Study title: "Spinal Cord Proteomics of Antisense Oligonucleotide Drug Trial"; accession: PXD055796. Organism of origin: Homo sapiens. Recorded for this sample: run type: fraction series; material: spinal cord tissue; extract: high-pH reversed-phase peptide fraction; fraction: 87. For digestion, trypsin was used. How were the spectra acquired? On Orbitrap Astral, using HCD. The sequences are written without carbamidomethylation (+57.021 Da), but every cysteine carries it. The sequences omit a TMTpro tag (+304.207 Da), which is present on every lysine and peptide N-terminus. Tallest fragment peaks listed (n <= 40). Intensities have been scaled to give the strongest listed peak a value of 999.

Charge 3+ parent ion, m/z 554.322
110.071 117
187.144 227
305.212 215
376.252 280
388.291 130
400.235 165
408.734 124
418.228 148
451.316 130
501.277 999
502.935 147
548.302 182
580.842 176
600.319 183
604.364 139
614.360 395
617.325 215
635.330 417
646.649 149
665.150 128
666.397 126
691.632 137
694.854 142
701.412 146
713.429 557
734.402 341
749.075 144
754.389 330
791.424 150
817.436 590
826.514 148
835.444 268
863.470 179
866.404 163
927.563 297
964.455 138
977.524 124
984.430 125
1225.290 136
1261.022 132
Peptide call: ADGSVTLVLPQTR
Match probability: 0.99
Elemental formula: C66[13C]7H126N18[15N]2O23 | Monoisotopic mass: 1659.9480 Da | Matched intensity: 54% | Protein: Metallo-beta-lactamase domain-containing protein 1 (MBLAC1, A4D2B0) | Residues: 40-52 | Species: Homo sapiens | Precursor neutral mass: 1659.944 Da
Matched peaks:
- cleaved tag, 305.212
- b(1), 376.252
- y(4), 501.277
- b(3), 548.302
- y(5), 614.360
- b(4)-H2O, 617.325
- b(4), 635.330
- y(6), 713.429
- b(5), 734.402
- b(6)-H2O, 817.436
- y(7), 826.514
- b(6), 835.444
- y(8), 927.563